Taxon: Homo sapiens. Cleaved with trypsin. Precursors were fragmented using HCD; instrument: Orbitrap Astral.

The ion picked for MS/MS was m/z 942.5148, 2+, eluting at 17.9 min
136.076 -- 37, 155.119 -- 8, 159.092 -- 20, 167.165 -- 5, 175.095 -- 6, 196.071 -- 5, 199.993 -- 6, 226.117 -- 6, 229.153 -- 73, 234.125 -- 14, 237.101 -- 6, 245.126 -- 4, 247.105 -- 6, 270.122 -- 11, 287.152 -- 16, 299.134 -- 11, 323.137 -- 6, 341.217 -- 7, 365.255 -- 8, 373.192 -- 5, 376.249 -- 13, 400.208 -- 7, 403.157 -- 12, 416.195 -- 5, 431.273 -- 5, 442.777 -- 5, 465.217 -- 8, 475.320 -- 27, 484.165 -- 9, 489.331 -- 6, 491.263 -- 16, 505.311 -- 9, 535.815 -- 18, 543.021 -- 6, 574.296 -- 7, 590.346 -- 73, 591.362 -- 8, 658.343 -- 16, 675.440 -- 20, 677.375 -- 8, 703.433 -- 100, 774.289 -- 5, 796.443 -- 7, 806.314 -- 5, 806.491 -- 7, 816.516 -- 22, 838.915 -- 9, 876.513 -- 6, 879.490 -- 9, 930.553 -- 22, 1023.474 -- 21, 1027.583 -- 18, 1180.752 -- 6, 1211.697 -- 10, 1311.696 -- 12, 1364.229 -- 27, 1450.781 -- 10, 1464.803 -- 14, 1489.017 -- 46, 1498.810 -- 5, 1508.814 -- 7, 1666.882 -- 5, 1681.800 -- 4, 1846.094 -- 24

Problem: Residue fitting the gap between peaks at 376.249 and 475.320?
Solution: Gap: 99.071 | Match: valine (V) | Residue mass: 99.068

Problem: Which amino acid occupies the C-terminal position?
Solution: L/I, leucine or isoleucine.

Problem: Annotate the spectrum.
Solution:
229.153 y2
376.249 b1
475.320 b2
590.346 b3
703.433 b4
816.516 b5
930.553 b6
1508.814 b10
675.440 a4
245.126 internal FP
341.217 internal LLN
416.195 internal TQW
136.076 immonium Y
159.092 immonium W

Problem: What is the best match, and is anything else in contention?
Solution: [+304.2071]-AVDLLNYTQWFPI - 0.99

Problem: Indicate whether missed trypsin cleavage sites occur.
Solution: It has none.